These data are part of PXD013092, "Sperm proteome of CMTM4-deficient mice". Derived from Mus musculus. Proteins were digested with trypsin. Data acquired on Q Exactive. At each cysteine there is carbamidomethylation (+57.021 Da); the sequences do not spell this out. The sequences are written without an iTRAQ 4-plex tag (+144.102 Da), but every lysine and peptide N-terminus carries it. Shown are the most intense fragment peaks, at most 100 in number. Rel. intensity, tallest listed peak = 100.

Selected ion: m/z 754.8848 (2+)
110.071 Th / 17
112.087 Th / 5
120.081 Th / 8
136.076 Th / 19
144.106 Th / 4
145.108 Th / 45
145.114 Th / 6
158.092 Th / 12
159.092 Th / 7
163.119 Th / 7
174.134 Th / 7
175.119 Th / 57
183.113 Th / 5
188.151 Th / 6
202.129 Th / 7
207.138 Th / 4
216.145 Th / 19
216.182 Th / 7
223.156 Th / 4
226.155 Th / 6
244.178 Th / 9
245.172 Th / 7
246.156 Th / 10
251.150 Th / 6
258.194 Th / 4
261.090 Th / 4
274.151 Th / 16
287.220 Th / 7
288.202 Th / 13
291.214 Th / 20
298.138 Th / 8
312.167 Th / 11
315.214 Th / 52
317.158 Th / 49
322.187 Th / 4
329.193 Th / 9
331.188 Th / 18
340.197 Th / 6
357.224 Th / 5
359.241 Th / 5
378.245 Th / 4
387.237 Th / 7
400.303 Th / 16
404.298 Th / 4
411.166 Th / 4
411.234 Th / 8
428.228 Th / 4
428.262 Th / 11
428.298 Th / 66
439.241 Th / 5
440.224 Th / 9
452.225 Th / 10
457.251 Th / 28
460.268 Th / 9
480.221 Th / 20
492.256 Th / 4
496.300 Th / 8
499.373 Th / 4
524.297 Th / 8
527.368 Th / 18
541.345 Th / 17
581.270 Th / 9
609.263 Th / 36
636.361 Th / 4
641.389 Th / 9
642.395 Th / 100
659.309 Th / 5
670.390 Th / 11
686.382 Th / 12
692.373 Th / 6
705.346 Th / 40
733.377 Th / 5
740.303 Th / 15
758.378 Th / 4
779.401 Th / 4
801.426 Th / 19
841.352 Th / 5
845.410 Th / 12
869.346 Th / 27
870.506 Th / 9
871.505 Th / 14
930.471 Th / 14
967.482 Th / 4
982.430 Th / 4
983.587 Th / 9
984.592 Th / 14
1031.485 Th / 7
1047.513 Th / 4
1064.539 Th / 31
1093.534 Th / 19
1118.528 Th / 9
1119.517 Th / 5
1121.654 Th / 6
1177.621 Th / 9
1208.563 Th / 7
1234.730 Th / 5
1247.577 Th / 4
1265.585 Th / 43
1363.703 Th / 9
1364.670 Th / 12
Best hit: VFSWSVSDQPGR (prob. 0.99)
Elemental formula: C65[13C]3H101N18[15N]O20 | Calculated mass: 1507.7541 Da | Intensity explained: 23% | Bonds covered: 9 of 11 | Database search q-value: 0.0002 | From protein: WD repeat and FYVE domain-containing protein 3 (Wdfy3, Q6VNB8) | Protein positions: 3416-3427 | Taxon: Mus musculus | Observed mass: 1507.755 Da | Order not shown by the fragments: S7-D8, P10-G11
Assigned peaks: 112.087 = R-NH3 immonium; 120.081 = F immonium; 145.108 = intact tag; 158.092 = y1-NH3; 159.092 = W immonium; 175.119 = y1; 216.182 = a1; 244.178 = b1; 312.167 = y3-NH3; 329.193 = y3; 439.241 = y4-H2O; 440.224 = y4-NH3; 457.251 = y4; 460.268 = b3-H2O; 659.309 = y6; 733.377 = b5-H2O; 758.378 = y7; 845.410 = y8; 1031.485 = y9; 1118.528 = y10; 1247.577 = y11-H2O; 1265.585 = y11